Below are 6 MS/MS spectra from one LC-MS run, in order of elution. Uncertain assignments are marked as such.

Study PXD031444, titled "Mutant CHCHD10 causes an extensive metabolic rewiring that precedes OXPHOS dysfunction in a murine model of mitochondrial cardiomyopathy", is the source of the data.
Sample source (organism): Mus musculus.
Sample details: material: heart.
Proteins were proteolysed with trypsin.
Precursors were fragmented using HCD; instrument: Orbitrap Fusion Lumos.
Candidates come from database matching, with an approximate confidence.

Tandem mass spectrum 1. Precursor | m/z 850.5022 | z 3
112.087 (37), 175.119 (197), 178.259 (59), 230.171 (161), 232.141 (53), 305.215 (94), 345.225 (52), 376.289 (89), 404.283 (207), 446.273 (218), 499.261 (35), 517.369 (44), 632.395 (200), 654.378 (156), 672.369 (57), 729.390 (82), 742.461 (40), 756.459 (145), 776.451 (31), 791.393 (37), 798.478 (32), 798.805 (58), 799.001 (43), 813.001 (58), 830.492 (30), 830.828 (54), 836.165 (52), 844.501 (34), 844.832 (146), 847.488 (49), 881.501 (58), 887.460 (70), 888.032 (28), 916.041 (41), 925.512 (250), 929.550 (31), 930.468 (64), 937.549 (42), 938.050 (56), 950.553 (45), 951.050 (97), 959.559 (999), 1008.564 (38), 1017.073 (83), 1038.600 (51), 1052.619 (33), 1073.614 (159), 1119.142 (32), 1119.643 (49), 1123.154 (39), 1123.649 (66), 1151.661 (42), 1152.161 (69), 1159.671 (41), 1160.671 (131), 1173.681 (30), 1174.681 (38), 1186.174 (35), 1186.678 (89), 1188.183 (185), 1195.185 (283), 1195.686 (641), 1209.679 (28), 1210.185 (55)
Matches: unassigned

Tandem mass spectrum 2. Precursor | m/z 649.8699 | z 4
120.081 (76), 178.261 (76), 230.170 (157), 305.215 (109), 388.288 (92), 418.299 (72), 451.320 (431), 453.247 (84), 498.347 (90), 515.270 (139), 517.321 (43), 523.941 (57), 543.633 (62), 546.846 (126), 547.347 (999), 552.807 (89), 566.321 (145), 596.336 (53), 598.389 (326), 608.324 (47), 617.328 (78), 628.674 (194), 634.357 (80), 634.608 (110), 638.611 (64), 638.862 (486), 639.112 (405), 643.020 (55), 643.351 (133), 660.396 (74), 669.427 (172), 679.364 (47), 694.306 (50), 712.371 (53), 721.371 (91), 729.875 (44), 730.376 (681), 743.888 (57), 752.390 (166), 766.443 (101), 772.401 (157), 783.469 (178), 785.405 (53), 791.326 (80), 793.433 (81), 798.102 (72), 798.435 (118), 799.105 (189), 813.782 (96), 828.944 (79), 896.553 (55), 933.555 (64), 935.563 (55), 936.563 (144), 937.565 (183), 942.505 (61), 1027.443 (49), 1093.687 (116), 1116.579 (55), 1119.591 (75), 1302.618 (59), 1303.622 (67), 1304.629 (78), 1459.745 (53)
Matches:
  [TMTpro]-LK[TMTpro]GADPEETILNAFK[TMTpro], carrying a potassium ion in place of a proton (+37.956 Da) at an undetermined site (90%)
What each peak is:
* 547.347 = b5++
* 451.320 = y1
* 598.389 = y2
* 783.469 = y4
* 669.427 = y3
* 752.390 = y10++
* 546.846 = y7-H2O++
* 1093.687 = b5
* 305.215 = whole tag
* 766.443 = y4-NH3
* 120.081 = immonium F
* 660.396 = b7++
* 418.299 = b1
* 743.888 = b8++
* 896.553 = y5
* 785.405 = b9-H2O++

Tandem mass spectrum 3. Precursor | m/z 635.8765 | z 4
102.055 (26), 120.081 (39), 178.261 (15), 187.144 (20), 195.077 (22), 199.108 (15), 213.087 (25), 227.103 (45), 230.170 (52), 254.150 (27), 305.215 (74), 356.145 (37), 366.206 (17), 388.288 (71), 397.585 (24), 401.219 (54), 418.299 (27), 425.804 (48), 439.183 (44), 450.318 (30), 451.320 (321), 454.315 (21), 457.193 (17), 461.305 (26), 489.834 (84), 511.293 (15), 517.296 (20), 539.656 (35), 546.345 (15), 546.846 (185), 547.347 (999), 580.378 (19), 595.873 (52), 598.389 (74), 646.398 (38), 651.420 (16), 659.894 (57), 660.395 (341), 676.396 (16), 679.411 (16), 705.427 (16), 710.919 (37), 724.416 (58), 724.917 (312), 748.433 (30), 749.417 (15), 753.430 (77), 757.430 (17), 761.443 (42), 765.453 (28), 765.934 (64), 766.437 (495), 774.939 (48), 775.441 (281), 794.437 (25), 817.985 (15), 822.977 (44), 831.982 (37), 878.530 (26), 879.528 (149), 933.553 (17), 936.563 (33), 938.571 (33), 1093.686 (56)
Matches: unassigned

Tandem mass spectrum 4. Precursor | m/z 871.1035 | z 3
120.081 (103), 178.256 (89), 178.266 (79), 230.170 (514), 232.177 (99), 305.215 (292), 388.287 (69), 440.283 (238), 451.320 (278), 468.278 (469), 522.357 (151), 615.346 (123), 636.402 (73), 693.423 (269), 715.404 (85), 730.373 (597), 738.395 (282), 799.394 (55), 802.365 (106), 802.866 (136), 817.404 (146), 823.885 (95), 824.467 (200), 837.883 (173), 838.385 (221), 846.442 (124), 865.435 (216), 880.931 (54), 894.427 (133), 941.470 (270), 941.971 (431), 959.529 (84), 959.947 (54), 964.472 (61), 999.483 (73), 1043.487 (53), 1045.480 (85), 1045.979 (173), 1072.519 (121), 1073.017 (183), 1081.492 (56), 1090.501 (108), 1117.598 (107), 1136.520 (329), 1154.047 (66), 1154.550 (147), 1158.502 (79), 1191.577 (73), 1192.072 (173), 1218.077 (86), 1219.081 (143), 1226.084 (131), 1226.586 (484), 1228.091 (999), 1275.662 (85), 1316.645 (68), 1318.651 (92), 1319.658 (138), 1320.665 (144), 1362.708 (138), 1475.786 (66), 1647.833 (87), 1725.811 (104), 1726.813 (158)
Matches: unidentified

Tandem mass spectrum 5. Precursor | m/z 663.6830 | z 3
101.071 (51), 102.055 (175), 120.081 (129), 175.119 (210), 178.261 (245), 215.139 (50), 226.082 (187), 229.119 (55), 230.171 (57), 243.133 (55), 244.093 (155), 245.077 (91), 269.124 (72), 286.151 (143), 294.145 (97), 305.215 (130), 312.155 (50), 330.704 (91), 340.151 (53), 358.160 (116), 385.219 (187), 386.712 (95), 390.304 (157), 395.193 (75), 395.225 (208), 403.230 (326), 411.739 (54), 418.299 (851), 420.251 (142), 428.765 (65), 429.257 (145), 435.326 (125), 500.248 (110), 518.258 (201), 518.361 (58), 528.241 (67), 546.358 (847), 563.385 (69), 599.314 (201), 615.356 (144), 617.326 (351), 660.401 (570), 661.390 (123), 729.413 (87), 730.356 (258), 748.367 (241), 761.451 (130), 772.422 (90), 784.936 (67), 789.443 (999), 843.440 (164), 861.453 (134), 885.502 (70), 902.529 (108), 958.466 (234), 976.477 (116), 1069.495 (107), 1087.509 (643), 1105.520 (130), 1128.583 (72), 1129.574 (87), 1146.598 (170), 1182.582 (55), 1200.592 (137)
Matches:
  [TMTpro]-LQNEIEDLMVDVE[Dehydrated]R (75%)
  [TMTpro]-LQNEIED[Dehydrated]LMVDVER (5%)
What each peak is for the leading candidate:
* 789.443 = b4
* 418.299 = b1
* 546.358 = b2
* 1087.509 = y9
* 660.401 = b3
* 730.356 = y6
* 958.466 = y8
* 175.119 = y1
* 599.314 = y5
* 226.082 = int(NE-H2O)
* 385.219 = y3
* 102.055 = immonium E
* 1146.598 = b7
* 843.440 = y7
* 390.304 = a1
* 244.093 = int(NE)
* 286.151 = y2
* 1200.592 = y10
* 305.215 = whole tag
* 761.451 = a4
* 358.160 = int(IED)
* 500.248 = y4
* 902.529 = b5
* 1069.495 = y9-H2O
* 245.077 = int(ED)
* 772.422 = b4-NH3
* 1129.574 = b7-NH3
* 1128.583 = b7-H2O
* 269.124 = y2-NH3
* 885.502 = b5-NH3
* 518.361 = a2
* 243.133 = int(EI)
* 229.119 = int(DL)
* 1182.582 = y10-H2O
* 340.151 = int(IED-H2O)
* 101.071 = immonium Q
* 215.139 = int(EI-CO)

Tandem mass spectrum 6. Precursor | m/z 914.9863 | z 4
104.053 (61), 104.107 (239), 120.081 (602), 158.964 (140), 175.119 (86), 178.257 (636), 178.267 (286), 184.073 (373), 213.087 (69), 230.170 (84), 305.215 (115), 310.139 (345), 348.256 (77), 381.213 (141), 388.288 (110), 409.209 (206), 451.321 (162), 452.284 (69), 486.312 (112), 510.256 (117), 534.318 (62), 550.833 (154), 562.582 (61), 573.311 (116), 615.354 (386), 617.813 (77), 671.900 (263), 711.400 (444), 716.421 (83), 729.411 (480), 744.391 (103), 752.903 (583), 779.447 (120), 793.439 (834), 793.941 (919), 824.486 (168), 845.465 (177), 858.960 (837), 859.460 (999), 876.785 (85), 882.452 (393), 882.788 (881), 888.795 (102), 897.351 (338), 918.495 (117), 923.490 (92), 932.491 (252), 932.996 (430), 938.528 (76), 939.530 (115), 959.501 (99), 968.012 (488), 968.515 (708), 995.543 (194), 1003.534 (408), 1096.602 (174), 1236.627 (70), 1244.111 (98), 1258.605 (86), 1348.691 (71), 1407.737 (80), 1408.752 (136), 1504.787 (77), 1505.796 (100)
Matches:
  [TMTpro]-FSK[TMTpro]EEIDQMFAAFPPDVTGNLD[Dehydrated]YK[TMTpro] (90%)
Calculated monoisotopic mass: 3655.9054 Da; Explained intensity: 68%; Residues whose order the peaks leave open: S2-K3, P15-V17, D22-Y23
What each peak is:
* 859.460 = b9++ isotope
* 793.941 = b8++ isotope
* 858.960 = b9++
* 793.439 = b8++
* 968.515 = b11++ isotope
* 120.081 = immonium F
* 752.903 = y11++
* 968.012 = b11++
* 729.411 = b7++
* 711.400 = y3
* 932.996 = b10++ isotope
* 1003.534 = b12++
* 615.354 = b5++
* 310.139 = int(PPD)
* 671.900 = b6++
* 932.491 = b10++
* 409.209 = int(PPDV)
* 995.543 = y6
* 1096.602 = y7
* 824.486 = y4
* 451.321 = y1
* 550.833 = b4++
* 1408.752 = y10 isotope
* 510.256 = int(PPDVT)
* 305.215 = whole tag
* 486.312 = b3++
* 744.391 = y11-NH3++
* 1505.796 = y11 isotope
* 959.501 = b11-NH3++
* 923.490 = b10-H2O++
* 1407.737 = y10
* 1504.787 = y11
* 938.528 = y5
* 213.087 = int(PD)
* 452.284 = b1
* 104.053 = immonium M